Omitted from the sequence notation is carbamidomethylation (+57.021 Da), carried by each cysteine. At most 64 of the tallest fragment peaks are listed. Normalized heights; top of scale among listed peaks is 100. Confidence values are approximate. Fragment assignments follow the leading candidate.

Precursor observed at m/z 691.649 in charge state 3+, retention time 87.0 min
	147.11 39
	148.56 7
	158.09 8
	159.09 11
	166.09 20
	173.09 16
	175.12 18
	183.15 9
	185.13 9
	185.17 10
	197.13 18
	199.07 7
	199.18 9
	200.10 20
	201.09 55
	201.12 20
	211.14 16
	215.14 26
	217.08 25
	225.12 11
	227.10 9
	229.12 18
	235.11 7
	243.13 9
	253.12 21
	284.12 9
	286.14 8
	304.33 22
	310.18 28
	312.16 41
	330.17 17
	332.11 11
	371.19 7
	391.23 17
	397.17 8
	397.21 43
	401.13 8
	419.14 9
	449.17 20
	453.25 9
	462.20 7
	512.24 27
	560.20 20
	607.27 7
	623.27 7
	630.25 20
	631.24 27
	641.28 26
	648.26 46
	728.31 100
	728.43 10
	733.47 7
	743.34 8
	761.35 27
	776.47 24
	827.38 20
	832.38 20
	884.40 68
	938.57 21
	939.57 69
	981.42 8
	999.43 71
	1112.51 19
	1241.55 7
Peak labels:
147.11: y1+
173.09: internal-AE-CO
185.13: internal-AL
199.07: internal-SE-H2O
200.10: b2+
201.09: internal-AE
201.12: internal-LD-CO
215.14: internal-EL-CO
217.08: internal-SE
225.12: internal-EL-H2O
229.12: internal-LD
243.13: internal-EL
286.14: internal-LDG
310.18: y2+
332.11: internal-SED
371.19: internal-DALA
397.21: y3+
419.14: internal-SEDS
449.17: internal-AFDD
462.20: b4+
512.24: y4+
560.20: b5-NH3+
623.27: y5-H2O+
630.25: b6-H2O+
631.24: b6-NH3+
641.28: y5+
648.26: b6+
728.31: y6+
743.34: b7-H2O+
761.35: b7+
827.38: y7+
832.38: b8+
884.40: y8+
981.42: y9-H2O+
999.43: y9+
1112.51: y10+
1241.55: y11+
Candidates:
#1 QAFDDALAELDGVSEDSYK (prob. 0.99)
Molecular formula: C89H133N21O36
Calculated mass: 2071.9222 Da
Matched intensity: 68%
Observed mass: 2071.925 Da
Order not fixed by the main ion series: Q1-A2, F3-D4, D5-A6

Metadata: For digestion, trypsin was used. The measurements were made on Q Exactive.